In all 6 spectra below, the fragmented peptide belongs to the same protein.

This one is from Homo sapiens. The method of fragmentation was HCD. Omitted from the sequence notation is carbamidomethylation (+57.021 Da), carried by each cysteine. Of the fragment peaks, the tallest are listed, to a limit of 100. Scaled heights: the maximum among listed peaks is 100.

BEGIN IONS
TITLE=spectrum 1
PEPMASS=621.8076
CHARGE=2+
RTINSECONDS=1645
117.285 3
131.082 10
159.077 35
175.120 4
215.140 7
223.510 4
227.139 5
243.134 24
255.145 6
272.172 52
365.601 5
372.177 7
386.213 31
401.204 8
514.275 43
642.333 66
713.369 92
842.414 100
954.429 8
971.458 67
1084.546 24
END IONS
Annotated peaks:
- y1, 175.120
- y2, 272.172
- y3, 386.213
- y4, 514.275
- y5, 642.333
- y6, 713.369
- y7, 842.414
- y9, 1084.546
- b2, 159.077
- b4, 401.204
- b9, 971.458
- y2-17, 255.145
- b9-17, 954.429
- a2, 131.082
- internal LE-28, 215.140
- internal LE, 243.134
- internal LEE, 372.177
Assignment: SALEEAQQNPR - firm

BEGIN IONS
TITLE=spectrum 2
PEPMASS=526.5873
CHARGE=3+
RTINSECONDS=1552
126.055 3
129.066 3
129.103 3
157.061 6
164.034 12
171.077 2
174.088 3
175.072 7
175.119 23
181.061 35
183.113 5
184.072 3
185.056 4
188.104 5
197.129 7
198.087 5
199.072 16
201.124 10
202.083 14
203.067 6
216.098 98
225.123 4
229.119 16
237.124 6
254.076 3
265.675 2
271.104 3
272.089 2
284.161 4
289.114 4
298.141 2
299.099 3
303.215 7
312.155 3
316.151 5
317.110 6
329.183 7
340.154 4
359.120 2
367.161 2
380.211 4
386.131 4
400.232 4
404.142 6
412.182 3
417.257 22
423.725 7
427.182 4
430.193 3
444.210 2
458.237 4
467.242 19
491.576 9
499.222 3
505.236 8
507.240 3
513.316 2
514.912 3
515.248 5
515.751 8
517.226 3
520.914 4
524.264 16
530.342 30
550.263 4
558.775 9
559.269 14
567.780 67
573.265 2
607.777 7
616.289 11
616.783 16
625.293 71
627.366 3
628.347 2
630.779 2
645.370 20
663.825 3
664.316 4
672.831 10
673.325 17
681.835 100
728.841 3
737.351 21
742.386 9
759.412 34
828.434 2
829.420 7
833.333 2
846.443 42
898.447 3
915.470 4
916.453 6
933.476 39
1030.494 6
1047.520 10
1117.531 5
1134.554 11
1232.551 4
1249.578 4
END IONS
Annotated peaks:
- y1, 175.119
- y2, 303.215
- y3, 417.257
- y4, 530.342
- y4^2, 265.675
- y5, 645.370
- y6, 759.412
- y6^2, 380.211
- y7, 846.443
- y7^2, 423.725
- y8, 933.476
- y8^2, 467.242
- y9, 1047.520
- y9^2, 524.264
- y10, 1134.554
- y10^2, 567.780
- y11, 1249.578
- y11^2, 625.293
- y12^2, 681.835
- b2, 216.098
- b3, 329.183
- b4, 444.210
- y3-17, 400.232
- y4-17, 513.316
- y5-17, 628.347
- y6-17, 742.386
- y7-18, 828.434
- y7-17, 829.420
- y8-18, 915.470
- y8-17, 916.453
- y8-18^2, 458.237
- y9-17, 1030.494
- y9-17^2, 515.751
- y10-17, 1117.531
- y10-18^2, 558.775
- y10-17^2, 559.269
- y11-17, 1232.551
- y11-18^2, 616.289
- y11-17^2, 616.783
- y12-18^2, 672.831
- y12-17^2, 673.325
- y13-17^2, 737.351
- b2-18, 198.087
- b2-17, 199.072
- b3-17, 312.155
- b4-17, 427.182
- a2, 188.104
- precursor-17^3, 520.914
- internal SS-18, 157.061
- internal SN-28, 174.088
- internal SS, 175.072
- internal SN-18, 184.072
- internal DS-18, 185.056
- internal LD-28, 201.124
- internal SN, 202.083
- internal DS, 203.067
- internal LD, 229.119
- internal SNS-18, 271.104
- internal SNS, 289.114
- internal LDS-18, 298.141
- internal DSN-18, 299.099
- internal LDS, 316.151
- internal DSN, 317.110
- internal DSNS, 404.142
- internal LDSN, 430.193
Assignment: SQLDSNSSNDINKR - firm

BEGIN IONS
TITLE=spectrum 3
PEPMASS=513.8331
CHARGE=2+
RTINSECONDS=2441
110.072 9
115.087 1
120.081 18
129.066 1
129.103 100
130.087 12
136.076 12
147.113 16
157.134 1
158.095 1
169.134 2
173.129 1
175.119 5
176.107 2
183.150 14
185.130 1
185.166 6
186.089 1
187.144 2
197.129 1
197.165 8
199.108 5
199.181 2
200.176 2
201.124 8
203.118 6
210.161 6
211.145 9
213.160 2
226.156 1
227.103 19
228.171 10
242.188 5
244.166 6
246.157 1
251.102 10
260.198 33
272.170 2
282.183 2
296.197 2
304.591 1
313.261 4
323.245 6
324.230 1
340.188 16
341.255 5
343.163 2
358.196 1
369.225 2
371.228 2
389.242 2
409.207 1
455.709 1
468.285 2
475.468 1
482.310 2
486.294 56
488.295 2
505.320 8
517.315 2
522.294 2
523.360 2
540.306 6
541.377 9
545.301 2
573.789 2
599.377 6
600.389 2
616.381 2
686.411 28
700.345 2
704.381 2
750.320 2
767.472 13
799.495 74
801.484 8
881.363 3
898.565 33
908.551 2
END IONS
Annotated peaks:
- y1, 147.113
- y2, 260.198
- y3, 389.242
- y4, 486.294
- y5, 599.377
- y6, 686.411
- y7, 799.495
- y8, 898.565
- b2, 228.171
- b3, 341.255
- b5, 541.377
- b7, 767.472
- y1-18, 129.103
- y1-17, 130.087
- y2-18, 242.188
- y3-18, 371.228
- y4-18, 468.285
- b2-18, 210.161
- b2-17, 211.145
- b3-18, 323.245
- b3-17, 324.230
- b5-18, 523.360
- a2, 200.176
- a3, 313.261
- precursor-17^2, 505.320
- internal IS-28, 173.129
- internal VI-28, 185.166
- internal PE-28, 199.108
- internal IS, 201.124
- internal VI, 213.160
- internal PE, 227.103
- internal LPE, 340.188
Assignment: KVISLPELK - firm

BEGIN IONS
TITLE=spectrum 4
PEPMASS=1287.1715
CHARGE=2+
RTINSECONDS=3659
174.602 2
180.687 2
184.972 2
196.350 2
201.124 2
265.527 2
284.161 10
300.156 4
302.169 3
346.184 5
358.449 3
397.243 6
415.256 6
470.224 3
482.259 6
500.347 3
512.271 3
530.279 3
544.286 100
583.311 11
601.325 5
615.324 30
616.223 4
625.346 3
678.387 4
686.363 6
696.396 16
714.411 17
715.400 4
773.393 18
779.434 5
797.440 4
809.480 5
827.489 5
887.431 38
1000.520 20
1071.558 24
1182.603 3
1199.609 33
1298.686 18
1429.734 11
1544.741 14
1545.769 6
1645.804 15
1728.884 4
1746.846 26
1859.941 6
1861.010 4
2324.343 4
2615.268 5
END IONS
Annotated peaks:
- y4, 346.184
- y6, 544.286
- y7, 615.324
- y8, 686.363
- y9, 773.393
- y10, 887.431
- y11, 1000.520
- y12, 1071.558
- y13, 1199.609
- y14, 1298.686
- y15, 1429.734
- y16, 1544.741
- y17, 1645.804
- y18, 1746.846
- y19, 1859.941
- b3, 302.169
- b4, 415.256
- b7, 714.411
- b8, 827.489
- y13-17, 1182.603
- b3-18, 284.161
- b4-18, 397.243
- b7-18, 696.396
- b8-18, 809.480
- internal SL, 201.124
- internal LDA, 300.156
Assignment: ITSLLDALTTDMVQAINSAAPTGGGR - firm

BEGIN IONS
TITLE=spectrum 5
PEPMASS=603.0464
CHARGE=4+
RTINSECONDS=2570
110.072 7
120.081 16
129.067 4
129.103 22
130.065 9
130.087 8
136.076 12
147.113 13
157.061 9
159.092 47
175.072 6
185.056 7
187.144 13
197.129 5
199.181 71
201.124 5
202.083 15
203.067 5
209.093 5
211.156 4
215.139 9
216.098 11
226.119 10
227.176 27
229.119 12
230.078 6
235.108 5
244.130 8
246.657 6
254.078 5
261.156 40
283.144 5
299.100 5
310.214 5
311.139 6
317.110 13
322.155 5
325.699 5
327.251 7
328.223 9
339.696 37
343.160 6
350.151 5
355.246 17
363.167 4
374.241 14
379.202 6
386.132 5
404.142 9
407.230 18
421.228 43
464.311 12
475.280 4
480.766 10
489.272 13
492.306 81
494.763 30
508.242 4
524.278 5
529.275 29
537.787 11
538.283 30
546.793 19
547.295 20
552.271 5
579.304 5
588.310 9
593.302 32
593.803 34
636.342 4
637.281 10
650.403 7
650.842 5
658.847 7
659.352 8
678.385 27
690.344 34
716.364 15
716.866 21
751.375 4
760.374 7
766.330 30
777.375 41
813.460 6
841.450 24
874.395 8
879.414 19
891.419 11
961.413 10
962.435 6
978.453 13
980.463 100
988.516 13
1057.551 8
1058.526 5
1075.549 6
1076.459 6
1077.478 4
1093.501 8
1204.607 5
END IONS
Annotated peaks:
- y1, 147.113
- y2, 261.156
- y3, 374.241
- y4, 489.272
- y6, 690.344
- y7, 777.375
- y8, 891.419
- y9, 978.453
- b3, 355.246
- b4, 492.306
- b4^2, 246.657
- b5, 678.385
- b5^2, 339.696
- b6, 841.450
- b6^2, 421.228
- b7, 988.516
- b7^2, 494.763
- b8, 1075.549
- b8^2, 538.283
- b10^2, 658.847
- b11^2, 716.364
- y1-18, 129.103
- y1-17, 130.087
- y2-17, 244.130
- y8-17, 874.395
- y10-17, 1076.459
- b4-17, 475.280
- b8-17, 1058.526
- b8-18^2, 529.275
- b9-18^2, 593.302
- a3, 327.251
- a4, 464.311
- internal SS-18, 157.061
- internal SS, 175.072
- internal DS-18, 185.056
- internal LD-28, 201.124
- internal SN, 202.083
- internal DS, 203.067
- internal SQ, 216.098
- internal LD, 229.119
- internal ND, 230.078
- internal FS, 235.108
- internal YF-28, 283.144
- internal DSN-18, 299.100
- internal YF, 311.139
- internal DSN, 317.110
- internal WY-28, 322.155
- internal NDI, 343.160
- internal WY, 350.151
- internal FSQ, 363.167
- internal DSNS, 404.142
- H immonium, 110.072
- F immonium, 120.081
- Y immonium, 136.076
- W immonium, 159.092
- b9-18^2+i, 593.803
- b10^2+i, 659.352
- b11^2+i, 716.866
Assignment: RVVHWYFSQLDSNSSNDINK - firm

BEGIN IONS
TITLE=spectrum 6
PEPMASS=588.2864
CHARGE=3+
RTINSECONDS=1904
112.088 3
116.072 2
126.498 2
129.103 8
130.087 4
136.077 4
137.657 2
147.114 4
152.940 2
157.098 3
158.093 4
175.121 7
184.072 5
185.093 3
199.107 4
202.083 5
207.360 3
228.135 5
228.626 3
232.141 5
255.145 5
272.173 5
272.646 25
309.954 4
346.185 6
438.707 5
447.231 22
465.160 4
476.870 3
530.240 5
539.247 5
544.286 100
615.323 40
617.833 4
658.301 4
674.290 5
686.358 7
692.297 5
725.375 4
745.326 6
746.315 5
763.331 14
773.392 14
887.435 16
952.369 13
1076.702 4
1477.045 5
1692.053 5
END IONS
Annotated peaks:
- y1, 175.121
- y2, 232.141
- y4, 346.185
- y5, 447.231
- y6, 544.286
- y6^2, 272.646
- y7, 615.323
- y8, 686.358
- y9, 773.392
- y10, 887.435
- b6, 692.297
- b7, 763.331
- y1-17, 158.093
- b2-18, 185.093
- b6-18, 674.290
- b7-18, 745.326
- internal NS-18, 184.072
- internal PT, 199.107
- internal NS, 202.083
- internal VQ, 228.135
- R-17 immonium, 112.088
Assignment: TTDM[+15.9949]VQAINSAAPTGGGR - firm

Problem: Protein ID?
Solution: SPARC-related modular calcium-binding protein 1 (SMOC1, Q9H4F8).

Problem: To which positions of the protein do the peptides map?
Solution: SALEEAQQNPR (233-243), ITSLLDALTTDMVQAINSAAPTGGGR (324-349), TTDMVQAINSAAPTGGGR (332-349), RVVHWYFSQLDSNSSNDINK (362-381), SQLDSNSSNDINKR (369-382), KVISLPELK (414-422).

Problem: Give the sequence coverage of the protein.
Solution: 15% coverage, from 67 of 434 residues.